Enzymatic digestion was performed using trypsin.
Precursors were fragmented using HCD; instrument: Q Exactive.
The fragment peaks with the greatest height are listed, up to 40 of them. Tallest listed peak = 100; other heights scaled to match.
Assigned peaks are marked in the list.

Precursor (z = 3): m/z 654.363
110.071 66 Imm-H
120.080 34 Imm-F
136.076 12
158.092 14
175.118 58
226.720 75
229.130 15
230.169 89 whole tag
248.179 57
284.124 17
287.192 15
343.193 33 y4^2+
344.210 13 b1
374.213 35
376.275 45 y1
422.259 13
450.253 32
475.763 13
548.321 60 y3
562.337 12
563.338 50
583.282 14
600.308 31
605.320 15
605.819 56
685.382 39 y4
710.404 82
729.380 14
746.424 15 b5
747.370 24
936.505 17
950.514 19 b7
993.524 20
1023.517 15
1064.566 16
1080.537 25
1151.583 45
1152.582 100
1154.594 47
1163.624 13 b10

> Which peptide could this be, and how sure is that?
1. [TMT6plex]-NLTSTFGAAAIHGDK[TMT6plex]: 99%
Probable second peptide in the scan: [TMT6plex]-GYLFPEGAAR/2 at m/z 655.36, with 175.118 is y1, 374.213 is y4, 450.253 is b2, 563.338 is b3, 600.308 is y6, 710.404 is b4, 747.370 is y7, 936.505 is b6, 993.524 is b7, 1023.517 is y9, 1064.566 is b8